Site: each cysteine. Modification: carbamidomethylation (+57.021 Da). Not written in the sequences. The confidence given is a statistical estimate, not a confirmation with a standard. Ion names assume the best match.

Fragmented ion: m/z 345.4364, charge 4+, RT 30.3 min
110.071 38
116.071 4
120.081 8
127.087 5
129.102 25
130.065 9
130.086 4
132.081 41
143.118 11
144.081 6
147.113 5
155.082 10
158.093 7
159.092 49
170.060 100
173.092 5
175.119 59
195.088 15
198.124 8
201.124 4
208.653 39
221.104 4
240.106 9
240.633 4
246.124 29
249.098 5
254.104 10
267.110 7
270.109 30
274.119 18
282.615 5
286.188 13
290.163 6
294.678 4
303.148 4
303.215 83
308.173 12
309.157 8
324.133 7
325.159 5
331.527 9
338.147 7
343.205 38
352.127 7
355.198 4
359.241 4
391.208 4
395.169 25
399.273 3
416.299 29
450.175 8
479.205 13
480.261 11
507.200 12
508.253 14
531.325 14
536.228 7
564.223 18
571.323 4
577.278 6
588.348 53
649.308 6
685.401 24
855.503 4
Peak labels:
175.119 → y1
303.215 → y2
416.299 → y3
208.653 → y3^2
531.325 → y4
588.348 → y5
294.678 → y5^2
685.401 → y6
343.205 → y6^2
855.503 → y8
331.527 → y9^3
158.093 → y1-NH3
286.188 → y2-NH3
399.273 → y3-NH3
571.323 → y5-NH3
127.087 → int PG-CO
155.082 → int PG
195.088 → int HG
249.098 → int EH-H2O
267.110 → int EH
270.109 → int PGD
308.173 → int HGI
324.133 → int EHG
338.147 → int AEH
395.169 → int AEHG
110.071 → immonium H
159.092 → immonium W
ID: WAEHGIPGDIKR - 99%
Modified residues: none | Molecular formula: C62H95N19O17 | Calculated mass: 1377.7153 Da | Precursor error: +0.8 ppm | Share of listed intensity explained: 57% | Bond coverage: 8 of 11 | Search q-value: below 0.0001 | Source protein: Rhoptry neck protein 2 (RON2, B6KV60) | Position in protein: 910-921 | Organism: Toxoplasma gondii | Order not shown by the fragments: W1-E3, G5-I6

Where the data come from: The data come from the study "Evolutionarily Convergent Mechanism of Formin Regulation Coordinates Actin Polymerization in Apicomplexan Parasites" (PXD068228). The origin of the sample is Toxoplasma gondii ME49. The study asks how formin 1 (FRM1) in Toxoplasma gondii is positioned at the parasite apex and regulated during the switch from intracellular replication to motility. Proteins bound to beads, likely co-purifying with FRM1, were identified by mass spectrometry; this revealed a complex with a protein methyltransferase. The sample: strain: ME49; extract: in-gel tryptic digest. Cleavage enzyme: trypsin. The experiment used Orbitrap Eclipse as its mass spectrometer.